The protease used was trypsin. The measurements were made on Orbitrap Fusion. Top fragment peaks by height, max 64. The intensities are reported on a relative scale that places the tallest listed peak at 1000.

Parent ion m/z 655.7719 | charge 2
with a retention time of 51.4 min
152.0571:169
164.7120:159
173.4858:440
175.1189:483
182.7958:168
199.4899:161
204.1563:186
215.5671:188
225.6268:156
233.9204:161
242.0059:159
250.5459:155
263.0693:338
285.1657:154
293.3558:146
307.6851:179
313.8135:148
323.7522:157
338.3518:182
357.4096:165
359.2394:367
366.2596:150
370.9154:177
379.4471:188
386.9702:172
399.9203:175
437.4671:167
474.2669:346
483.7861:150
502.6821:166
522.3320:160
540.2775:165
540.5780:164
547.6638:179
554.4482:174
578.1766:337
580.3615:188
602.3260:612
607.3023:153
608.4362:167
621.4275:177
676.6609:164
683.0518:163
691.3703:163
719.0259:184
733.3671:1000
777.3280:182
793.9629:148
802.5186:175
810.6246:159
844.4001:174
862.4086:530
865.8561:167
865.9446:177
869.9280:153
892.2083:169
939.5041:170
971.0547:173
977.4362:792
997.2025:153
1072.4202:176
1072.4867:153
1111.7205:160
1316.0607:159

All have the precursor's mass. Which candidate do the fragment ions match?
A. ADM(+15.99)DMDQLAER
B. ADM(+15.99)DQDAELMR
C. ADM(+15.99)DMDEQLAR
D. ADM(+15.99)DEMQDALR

The answer is D. Counting the matched b and y ions gives 3 for A, 3 for B, 4 for C and 8 for D.

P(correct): 99%
Peak assignments: 175.1189 -> y1 | 359.2394 -> y3 | 474.2669 -> y4 | 602.3260 -> y5 | 733.3671 -> y6 | 862.4086 -> y7 | 977.4362 -> y8 | 578.1766 -> b5 | 844.4001 -> y7-18 | 1072.4202 -> b10-64